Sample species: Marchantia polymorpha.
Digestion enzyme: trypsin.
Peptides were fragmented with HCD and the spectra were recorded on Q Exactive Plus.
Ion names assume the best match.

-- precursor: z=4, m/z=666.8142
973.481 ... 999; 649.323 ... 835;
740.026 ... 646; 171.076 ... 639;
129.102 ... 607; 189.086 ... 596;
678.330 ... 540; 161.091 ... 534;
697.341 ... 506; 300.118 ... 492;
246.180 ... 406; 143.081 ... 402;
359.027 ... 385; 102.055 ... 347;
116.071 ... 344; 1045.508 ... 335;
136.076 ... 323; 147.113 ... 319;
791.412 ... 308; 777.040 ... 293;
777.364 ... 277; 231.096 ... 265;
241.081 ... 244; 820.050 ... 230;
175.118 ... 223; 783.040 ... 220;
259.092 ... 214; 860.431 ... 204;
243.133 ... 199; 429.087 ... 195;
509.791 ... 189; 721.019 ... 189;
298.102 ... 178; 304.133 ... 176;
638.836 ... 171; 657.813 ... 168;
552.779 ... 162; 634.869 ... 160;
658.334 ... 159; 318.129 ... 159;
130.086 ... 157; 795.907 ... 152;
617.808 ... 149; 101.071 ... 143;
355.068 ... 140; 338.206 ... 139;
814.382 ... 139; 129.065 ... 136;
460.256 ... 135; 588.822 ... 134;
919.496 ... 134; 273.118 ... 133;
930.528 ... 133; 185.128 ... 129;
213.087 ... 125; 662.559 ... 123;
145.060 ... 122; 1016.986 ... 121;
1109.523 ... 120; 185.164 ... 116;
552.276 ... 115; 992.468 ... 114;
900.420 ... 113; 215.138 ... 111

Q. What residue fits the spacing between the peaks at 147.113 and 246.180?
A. Between the peaks lies a gap of 99.067, matching valine (V), for which the residue mass is 99.068.

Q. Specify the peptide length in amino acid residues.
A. A total of 25 residues.

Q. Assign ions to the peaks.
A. {"147.11": "y1 +K", "246.18": "y2 +V", "678.33": "y6", "791.41": "y7 +L", "460.26": "y8²⁺ +K", "509.79": "y9²⁺ +V", "638.84": "y11²⁺ +EE", "795.91": "y14²⁺ +AKD", "860.43": "y15²⁺ +E", "973.48": "y17²⁺ +PE", "649.32": "y17³⁺", "1045.51": "y19²⁺ +GS", "697.34": "y19³⁺", "721.02": "y20³⁺ +A", "740.03": "y21³⁺ +G", "783.04": "y22³⁺ +E", "189.09": "b2 +ST", "318.13": "b3 +E", "129.10": "y1-H2O", "130.09": "y1-NH3", "171.08": "b2-H2O", "300.12": "b3-H2O", "161.09": "a2", "662.56": "precursor-NH3⁴⁺", "101.07": "int. GA-CO", "129.07": "int. GA", "145.06": "int. GS", "213.09": "int. TE-H2O", "231.10": "int. TE", "241.08": "int. EE-H2O", "259.09": "int. EE", "273.12": "int. GAGS", "102.06": "imm(E)"}

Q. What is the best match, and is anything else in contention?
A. STEEGAGSPEEAKDEEVKLSSEEVK, confident, 99%

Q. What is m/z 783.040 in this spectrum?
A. Ion y22³⁺ is the peak at m/z 783.040: the last 22 residues (EGAGSPEEAKDEEVKLSSEEVK), charge 3+.

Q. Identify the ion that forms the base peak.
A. Ion y17²⁺ is the peak at m/z 973.481: the last 17 residues (PEEAKDEEVKLSSEEVK), charge 2+.

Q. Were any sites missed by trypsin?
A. Uncut after K13 and K18; total 2.

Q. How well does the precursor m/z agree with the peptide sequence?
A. Since the calculated m/z is 666.8147, the error works out to -0.8 ppm.